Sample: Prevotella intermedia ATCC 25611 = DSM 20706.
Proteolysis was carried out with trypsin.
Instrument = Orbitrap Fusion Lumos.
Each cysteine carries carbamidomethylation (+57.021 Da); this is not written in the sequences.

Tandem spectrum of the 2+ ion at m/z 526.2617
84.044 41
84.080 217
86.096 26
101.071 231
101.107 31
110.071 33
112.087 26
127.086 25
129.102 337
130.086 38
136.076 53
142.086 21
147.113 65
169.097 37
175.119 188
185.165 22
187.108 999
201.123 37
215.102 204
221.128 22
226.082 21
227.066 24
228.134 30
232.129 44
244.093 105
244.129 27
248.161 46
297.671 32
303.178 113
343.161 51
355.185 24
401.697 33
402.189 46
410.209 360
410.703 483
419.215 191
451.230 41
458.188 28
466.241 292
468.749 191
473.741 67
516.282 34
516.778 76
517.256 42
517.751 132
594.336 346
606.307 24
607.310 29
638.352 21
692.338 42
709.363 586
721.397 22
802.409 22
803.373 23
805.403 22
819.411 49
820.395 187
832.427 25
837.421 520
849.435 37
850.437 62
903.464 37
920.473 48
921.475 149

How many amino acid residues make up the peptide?
It contains 8 residues.

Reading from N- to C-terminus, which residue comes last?
Arginine, R.

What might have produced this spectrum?
DVQDKYQR
How sure: secure
Competing matches: none close

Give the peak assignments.
84.044 imm Q-NH3 | 84.080 imm K-NH3 | 101.071 imm Q | 101.107 imm K | 112.087 imm R-NH3 | 136.076 imm Y | 175.119 y1 | 187.108 a2 | 215.102 b2 | 228.134 VQ internal | 244.093 QD internal | 244.129 DK internal | 297.671 y4^2+ | 303.178 y2 | 343.161 b3 | 355.185 y5^2+ | 410.209 y6-H2O^2+ | 410.703 y6-NH3^2+ | 419.215 y6^2+ | 458.188 b4 | 466.241 y3 | 468.749 y7^2+ | 517.256 precursor-H2O^2+ | 517.751 precursor-NH3^2+ | 594.336 y4 | 692.338 y5-NH3 | 709.363 y5 | 819.411 y6-H2O | 820.395 y6-NH3 | 837.421 y6

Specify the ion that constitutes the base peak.
The signal at m/z 187.108 is annotated a2: the first 2 residues (DV), charge 1+, minus CO.

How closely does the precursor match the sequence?
From the calculated m/z, 526.2620, an error of -0.5 ppm follows.

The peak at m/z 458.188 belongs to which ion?
The ion observed at m/z 458.188 is b4. It represents the first 4 residues (DVQD), charge 1+.

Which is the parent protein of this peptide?
Peptidase (CTM50_07805, A0A246EVP6), residues 391 to 398 (not unique: other genes encoding it, 12).